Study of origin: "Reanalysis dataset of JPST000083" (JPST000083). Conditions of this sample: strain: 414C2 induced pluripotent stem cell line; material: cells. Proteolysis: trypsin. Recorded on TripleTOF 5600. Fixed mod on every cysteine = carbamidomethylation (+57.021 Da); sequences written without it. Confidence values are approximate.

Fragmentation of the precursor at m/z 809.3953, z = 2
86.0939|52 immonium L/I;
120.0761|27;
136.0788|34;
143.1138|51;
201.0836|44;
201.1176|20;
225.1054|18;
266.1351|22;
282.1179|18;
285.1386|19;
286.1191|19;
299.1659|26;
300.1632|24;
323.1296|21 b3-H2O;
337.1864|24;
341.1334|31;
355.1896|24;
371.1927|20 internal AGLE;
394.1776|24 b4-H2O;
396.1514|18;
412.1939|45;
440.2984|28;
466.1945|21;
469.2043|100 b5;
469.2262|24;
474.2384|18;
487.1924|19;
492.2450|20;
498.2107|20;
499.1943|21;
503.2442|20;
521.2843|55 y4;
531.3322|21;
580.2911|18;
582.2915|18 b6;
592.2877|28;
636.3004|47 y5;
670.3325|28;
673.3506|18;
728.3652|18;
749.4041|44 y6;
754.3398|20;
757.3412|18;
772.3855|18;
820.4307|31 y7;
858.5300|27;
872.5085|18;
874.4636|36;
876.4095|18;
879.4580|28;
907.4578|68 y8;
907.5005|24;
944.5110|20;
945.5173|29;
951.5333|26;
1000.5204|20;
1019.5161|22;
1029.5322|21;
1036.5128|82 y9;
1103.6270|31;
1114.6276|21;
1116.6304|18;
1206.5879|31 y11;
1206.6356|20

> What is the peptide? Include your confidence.
[Gln->pyro-Glu]-QTQAGLESAIDAFQR
Estimated probability: 99%